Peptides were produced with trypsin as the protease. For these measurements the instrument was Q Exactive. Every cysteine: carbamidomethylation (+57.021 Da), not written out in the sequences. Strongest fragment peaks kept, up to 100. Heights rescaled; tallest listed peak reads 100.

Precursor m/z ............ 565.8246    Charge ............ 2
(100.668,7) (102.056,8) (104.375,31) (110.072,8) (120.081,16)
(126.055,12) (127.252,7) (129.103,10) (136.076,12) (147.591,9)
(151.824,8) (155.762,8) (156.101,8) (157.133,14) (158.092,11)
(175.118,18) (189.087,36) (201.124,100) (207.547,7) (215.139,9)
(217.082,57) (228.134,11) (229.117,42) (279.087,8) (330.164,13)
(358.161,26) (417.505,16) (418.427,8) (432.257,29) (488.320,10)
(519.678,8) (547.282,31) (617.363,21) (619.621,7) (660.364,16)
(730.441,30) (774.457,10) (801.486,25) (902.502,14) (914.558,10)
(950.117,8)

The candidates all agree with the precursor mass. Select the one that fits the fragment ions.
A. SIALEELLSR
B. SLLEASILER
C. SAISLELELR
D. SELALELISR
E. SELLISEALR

Answer: D

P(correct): 99%
Matched peaks: immonium E (102.056); y1-NH3+ (158.092); y1+ (175.118); a2+ (189.087); b2+ (217.082); b3+ (330.164); y4+ (488.320); y5+ (617.363); y6+ (730.441); y7+ (801.486); y8+ (914.558)